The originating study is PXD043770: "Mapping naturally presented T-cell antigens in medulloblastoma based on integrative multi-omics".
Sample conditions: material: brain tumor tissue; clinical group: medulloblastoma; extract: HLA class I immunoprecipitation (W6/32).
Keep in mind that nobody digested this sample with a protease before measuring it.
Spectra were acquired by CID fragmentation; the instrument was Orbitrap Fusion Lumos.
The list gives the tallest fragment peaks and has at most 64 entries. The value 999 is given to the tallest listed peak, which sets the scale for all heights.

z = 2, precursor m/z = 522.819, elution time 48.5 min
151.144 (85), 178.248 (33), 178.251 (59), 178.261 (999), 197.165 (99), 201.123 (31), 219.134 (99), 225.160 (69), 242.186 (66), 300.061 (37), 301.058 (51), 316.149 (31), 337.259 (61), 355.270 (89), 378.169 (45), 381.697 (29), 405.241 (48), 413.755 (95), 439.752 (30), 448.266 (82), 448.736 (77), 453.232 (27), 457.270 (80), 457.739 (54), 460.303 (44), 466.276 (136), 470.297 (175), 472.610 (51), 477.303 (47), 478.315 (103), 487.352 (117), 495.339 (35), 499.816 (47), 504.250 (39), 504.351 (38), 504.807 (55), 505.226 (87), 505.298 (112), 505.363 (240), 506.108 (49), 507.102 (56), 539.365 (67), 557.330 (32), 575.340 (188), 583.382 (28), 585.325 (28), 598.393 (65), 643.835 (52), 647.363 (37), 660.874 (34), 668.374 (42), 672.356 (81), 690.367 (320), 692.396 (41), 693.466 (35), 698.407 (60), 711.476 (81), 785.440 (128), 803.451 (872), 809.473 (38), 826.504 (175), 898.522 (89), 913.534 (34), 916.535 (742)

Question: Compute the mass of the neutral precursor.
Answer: (m/z − 1.00728) × 2 = 1043.623 Da.

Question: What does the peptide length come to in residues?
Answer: Residue count: 9.

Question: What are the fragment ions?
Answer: 219.134 [y2 +SL] | 575.340 [y5 +KLD] | 690.367 [y6 +D] | 803.451 [y7 +I] | 916.535 [y8 +L] | 242.186 [b2 +KL] | 355.270 [b3 +I] | 470.297 [b4 +D] | 598.393 [b5 +K] | 711.476 [b6 +L] | 826.504 [b7 +D] | 413.755 [b7(2+)] | 913.534 [b8 +S] | 457.270 [b8(2+)] | 201.123 [y2-H2O] | 316.149 [y3-H2O] | 557.330 [y5-H2O] | 672.356 [y6-H2O] | 785.440 [y7-H2O] | 898.522 [y8-H2O] | 225.160 [b2-NH3] | 337.259 [b3-H2O] | 693.466 [b6-H2O] | 809.473 [b7-NH3] | 405.241 [b7-NH3(2+)] | 448.266 [b8-H2O(2+)]

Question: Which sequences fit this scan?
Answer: KLIDKLDSL, 0.99

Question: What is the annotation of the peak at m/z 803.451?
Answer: The m/z 803.451 peak is y7, meaning the last 7 residues (IDKLDSL), charge 1+.

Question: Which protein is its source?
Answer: Dedicator of cytokinesis protein 4 (DOCK4, Q8N1I0), residues 1109 to 1117.

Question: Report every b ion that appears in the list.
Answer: b2, b3, b4, b5, b6, b7 and b8.